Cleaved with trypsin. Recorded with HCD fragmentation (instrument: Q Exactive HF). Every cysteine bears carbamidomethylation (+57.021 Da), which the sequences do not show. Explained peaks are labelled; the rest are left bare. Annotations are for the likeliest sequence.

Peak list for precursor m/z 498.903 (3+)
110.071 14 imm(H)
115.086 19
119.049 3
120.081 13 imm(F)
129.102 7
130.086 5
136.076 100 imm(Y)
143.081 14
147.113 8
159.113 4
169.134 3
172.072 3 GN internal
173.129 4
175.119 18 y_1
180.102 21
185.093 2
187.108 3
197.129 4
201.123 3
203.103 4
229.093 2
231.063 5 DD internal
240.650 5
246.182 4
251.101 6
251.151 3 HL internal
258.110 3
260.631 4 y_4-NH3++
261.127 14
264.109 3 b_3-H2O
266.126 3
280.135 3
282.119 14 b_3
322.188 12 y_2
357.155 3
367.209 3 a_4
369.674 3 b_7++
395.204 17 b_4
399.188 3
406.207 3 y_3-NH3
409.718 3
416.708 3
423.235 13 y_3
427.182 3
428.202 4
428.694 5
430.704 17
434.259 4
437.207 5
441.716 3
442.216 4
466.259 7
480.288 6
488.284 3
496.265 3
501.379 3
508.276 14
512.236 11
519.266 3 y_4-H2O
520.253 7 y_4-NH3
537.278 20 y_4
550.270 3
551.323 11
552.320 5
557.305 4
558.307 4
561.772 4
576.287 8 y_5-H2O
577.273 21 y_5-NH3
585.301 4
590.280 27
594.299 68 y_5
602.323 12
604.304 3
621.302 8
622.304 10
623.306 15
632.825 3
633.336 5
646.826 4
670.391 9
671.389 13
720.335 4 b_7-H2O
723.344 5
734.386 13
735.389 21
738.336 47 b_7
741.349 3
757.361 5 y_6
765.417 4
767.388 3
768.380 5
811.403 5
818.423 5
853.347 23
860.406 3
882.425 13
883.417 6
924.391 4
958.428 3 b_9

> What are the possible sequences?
{"GSHLIDDYGNTFR": 0.99}